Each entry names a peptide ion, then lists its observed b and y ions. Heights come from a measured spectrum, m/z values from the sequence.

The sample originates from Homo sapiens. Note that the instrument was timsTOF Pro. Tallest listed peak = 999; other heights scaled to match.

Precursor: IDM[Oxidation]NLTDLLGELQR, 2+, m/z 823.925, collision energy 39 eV
[943.521,999] = y8+,
[602.326,866] = y5+,
[490.197,815] = b4+,
[715.410,758] = y6+,
[416.262,738] = y3+,
[545.304,635] = y4+,
[376.154,625] = b3+,
[1045.523,615] = b9+,
[603.281,476] = b5+,
[303.178,420] = y2+,
[932.439,266] = b8+,
[704.328,251] = b6+,
[1044.568,220] = y9+,
[828.494,118] = y7+,
[1271.695,108] = y11+,
[819.355,97] = b7+

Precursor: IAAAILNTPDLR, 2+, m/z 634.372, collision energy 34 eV
[828.457,999] = y7+,
[715.373,557] = y6+,
[601.330,406] = y5+,
[941.541,347] = y8+,
[500.283,330] = y4+,
[1012.579,289] = y9+,
[440.287,243] = b5+,
[1083.616,220] = y10+,
[288.203,181] = y2+,
[553.371,155] = b6+,
[327.203,121] = b4+,
[403.230,106] = y3+,
[256.166,94] = b3+,
[768.461,76] = b8+,
[980.541,70] = b10+,
[667.414,49] = b7+,
[1093.625,22] = b11+,
[1154.653,12] = y11+

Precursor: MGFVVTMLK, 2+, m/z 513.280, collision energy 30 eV
[336.138,999] = b3+,
[492.285,453] = y4+,
[635.322,448] = b6+,
[591.353,364] = y5+,
[766.363,280] = b7+,
[690.422,217] = y6+

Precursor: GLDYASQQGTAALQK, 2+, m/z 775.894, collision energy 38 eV
[816.457,999] = y8+,
[286.140,989] = b3+,
[863.389,979] = b8+,
[735.331,805] = b7+,
[1102.585,703] = y11+,
[530.330,683] = y5+,
[1031.548,642] = y10+,
[1163.533,591] = b12+,
[388.255,560] = y3+,
[631.377,540] = y6+

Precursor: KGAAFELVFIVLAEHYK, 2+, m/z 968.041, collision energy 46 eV
[859.467,999] = y7+,
[475.266,934] = b5+,
[310.176,868] = y2+,
[647.315,747] = y5+,
[604.309,672] = b6+,
[1331.772,616] = y11+,
[717.393,551] = b7+,
[963.530,523] = b9+,
[1460.815,411] = y12+,
[1119.620,401] = y9+,
[972.551,392] = y8+,
[760.399,373] = y6+,
[576.278,336] = y4+,
[816.461,318] = b8+,
[1076.614,290] = b10+,
[1288.766,233] = b12+

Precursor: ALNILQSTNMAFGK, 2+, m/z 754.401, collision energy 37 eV
[525.340,999] = b5+,
[412.255,937] = b4+,
[667.323,822] = y6+,
[1096.546,742] = y10+,
[768.371,681] = y7+,
[855.403,583] = y8+,
[1086.561,469] = b10+,
[955.521,380] = b9+,
[351.203,195] = y3+,
[1209.630,124] = y11+,
[983.461,80] = y9+

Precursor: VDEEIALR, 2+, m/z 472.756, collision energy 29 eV
[472.324,999] = y4+,
[730.409,790] = y6+,
[288.203,781] = y2+,
[845.436,758] = y7+,
[344.145,677] = b3+,
[601.367,653] = y5+,
[359.240,596] = y3+,
[473.188,588] = b4+